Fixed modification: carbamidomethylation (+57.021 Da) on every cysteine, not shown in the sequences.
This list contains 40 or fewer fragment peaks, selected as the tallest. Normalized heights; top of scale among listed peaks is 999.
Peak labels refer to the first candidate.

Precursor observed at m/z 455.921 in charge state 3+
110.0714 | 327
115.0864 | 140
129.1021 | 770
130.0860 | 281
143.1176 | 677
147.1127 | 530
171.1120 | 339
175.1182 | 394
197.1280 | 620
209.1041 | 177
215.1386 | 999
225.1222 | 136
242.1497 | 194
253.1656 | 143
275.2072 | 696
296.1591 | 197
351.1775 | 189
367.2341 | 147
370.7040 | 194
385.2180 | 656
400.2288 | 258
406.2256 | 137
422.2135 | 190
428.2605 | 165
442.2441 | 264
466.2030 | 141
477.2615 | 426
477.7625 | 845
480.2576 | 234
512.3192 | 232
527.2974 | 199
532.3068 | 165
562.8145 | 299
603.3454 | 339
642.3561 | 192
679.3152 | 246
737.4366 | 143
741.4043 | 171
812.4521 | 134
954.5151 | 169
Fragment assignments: y1 at 147.1127, y2 at 275.2072, y5 at 532.3068, y6 at 603.3454, y7(2+) at 370.7040, y8(2+) at 406.2256, y10(2+) at 477.2615, y1-18 at 129.1021, y1-17 at 130.0860, b2-18 at 225.1222, b3-18 at 296.1591, a2 at 215.1386, int AVA at 242.1497, int AAAH at 351.1775, immonium H at 110.0714
Possible peptides: {"ELAVAAAHAAADKK": "99%"}
Modified residues: none | Calculated mass: 1364.7412 Da | Bonds covered: 7 of 13 | Precursor neutral mass: 1364.741 Da

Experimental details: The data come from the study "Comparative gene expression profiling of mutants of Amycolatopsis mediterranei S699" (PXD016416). This one is from Amycolatopsis mediterranei S699. Conditions of this sample: material: cells. The proteins were cleaved with trypsin. The experiment used Q Exactive as its mass spectrometer.